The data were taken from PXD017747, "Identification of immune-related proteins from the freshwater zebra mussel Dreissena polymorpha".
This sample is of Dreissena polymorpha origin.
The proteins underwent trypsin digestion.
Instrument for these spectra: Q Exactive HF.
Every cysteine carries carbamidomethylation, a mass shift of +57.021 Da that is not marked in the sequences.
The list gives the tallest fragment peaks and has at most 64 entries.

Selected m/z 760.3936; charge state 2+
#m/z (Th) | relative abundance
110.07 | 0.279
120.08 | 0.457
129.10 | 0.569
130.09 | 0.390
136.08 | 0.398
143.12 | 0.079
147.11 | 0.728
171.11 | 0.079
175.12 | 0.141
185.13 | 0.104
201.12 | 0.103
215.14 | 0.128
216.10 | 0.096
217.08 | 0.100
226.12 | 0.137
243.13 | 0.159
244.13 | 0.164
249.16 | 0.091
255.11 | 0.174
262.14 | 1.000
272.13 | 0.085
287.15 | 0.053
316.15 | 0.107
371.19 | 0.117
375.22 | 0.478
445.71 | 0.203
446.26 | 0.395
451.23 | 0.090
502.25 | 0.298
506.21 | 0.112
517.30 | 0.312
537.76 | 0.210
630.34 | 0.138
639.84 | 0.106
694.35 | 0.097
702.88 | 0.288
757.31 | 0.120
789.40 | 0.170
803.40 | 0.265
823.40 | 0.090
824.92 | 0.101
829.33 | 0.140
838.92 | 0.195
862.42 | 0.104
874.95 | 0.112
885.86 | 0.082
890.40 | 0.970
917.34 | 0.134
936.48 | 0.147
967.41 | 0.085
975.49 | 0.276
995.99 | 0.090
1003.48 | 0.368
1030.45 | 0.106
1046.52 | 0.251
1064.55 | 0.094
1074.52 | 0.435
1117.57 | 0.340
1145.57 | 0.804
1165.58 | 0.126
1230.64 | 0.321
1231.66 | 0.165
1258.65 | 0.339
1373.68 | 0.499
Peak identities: y1 (147.11), y2 (262.14), y3 (375.22), y4 (446.26), y5 (517.30), y13++ (702.88), b2 (272.13), b8 (890.40), b8++ (445.71), b9 (1003.48), b9++ (502.25), b10 (1074.52), b10++ (537.76), b11 (1145.57), b12 (1258.65), b13 (1373.68), y1-H2O (129.10), y1-NH3 (130.09), y2-H2O (244.13), y12-H2O (1230.64), b2-NH3 (255.11), a9 (975.49), a10 (1046.52), a11 (1117.57), internal IA (185.13), internal LS (201.12), internal SE (217.08)
Ranked matches: {"DRLSASEMIAALN(deam)K": "99%"}
Mods: deamidation on N13; Elemental formula: C63H110N18O23S; Calculated monoisotopic mass: 1518.7712 Da; Intensity explained: 66%; Bonds covered: 8 of 13; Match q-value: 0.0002; Source protein: Uncharacterized protein (DPMN_154730, A0A9D4FLN7); Organism: Dreissena polymorpha; Observed mass: 1518.773 Da; Order not fixed by the main ion series: L3-M8